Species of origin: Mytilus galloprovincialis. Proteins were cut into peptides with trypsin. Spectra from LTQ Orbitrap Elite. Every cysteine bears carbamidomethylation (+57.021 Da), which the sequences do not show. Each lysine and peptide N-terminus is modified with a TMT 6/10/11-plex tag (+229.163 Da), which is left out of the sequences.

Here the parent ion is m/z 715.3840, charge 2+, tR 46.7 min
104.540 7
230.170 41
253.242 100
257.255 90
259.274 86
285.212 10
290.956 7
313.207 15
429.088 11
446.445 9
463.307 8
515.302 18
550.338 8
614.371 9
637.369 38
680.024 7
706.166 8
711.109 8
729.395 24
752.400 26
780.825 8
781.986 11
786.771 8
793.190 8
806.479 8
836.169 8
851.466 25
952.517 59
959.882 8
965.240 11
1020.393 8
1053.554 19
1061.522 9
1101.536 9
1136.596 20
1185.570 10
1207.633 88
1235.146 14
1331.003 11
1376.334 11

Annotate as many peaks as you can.
952.517: y7
230.170: intact tag
637.369: y4
752.400: y5
851.466: y6
729.395: b5-CH4SO
1053.554: y8
515.302: b3-CH4SO
614.371: b4-CH4SO
463.307: y2
550.338: y3

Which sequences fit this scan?
M(+15.99)TTVDSSSK
ID confidence: confident
Other contenders: nothing close

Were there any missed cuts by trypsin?
None.

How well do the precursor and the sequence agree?
Expected m/z 715.3841; deviation -0.1 ppm.